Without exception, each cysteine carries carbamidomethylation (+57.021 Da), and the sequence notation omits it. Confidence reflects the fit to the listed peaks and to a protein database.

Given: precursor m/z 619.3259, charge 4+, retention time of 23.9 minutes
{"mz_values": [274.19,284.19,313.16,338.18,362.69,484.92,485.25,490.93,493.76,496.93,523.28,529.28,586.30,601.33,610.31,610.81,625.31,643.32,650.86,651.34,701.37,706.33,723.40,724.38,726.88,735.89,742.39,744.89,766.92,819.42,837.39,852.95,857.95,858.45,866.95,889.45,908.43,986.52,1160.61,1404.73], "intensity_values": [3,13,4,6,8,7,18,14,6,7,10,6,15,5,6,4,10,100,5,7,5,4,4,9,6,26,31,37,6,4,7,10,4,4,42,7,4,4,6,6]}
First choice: AEKPVEKPGHQVTSPFVGTFYR (confidence 0.90)
Mods: none
Precursor mass error: -0.4 ppm
Matched intensity: 75%
Bond coverage: 10 of 21
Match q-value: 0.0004
Neutral mass: 2473.274 Da
Order not shown by the fragments: A1-Q11, Y21-R22
Matched peaks:
m/z 313.16: y5-H2O²⁺
m/z 338.18: y2
m/z 362.69: y6-H2O²⁺
m/z 485.25: y3
m/z 493.76: y8²⁺
m/z 496.93: b14³⁺
m/z 529.28: b15³⁺
m/z 586.30: y4
m/z 601.33: b11²⁺
m/z 625.31: y5-H2O
m/z 643.32: y5
m/z 650.86: b12²⁺
m/z 701.37: b13²⁺
m/z 724.38: y6-H2O
m/z 735.89: b14-H2O²⁺
m/z 742.39: y6
m/z 744.89: b14²⁺
m/z 857.95: b16-H2O²⁺
m/z 858.45: b16-NH3²⁺
m/z 866.95: b16²⁺
m/z 889.45: y7
m/z 986.52: y8

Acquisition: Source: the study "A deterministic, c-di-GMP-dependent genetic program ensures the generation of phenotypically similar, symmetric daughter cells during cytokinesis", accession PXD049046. Material from Myxococcus xanthus was analysed. The sample: material: cells; treatment: biotin 100 µM and cephalexin 35 µg/ml; time: 4 h; medium: 1% CTT liquid medium; extract: streptavidin enrichment of biotinylated proteins, on-bead tryptic digest. Protein digestion was performed with trypsin. Fragmentation was carried out by HCD, with Orbitrap Exploris 480 as the instrument.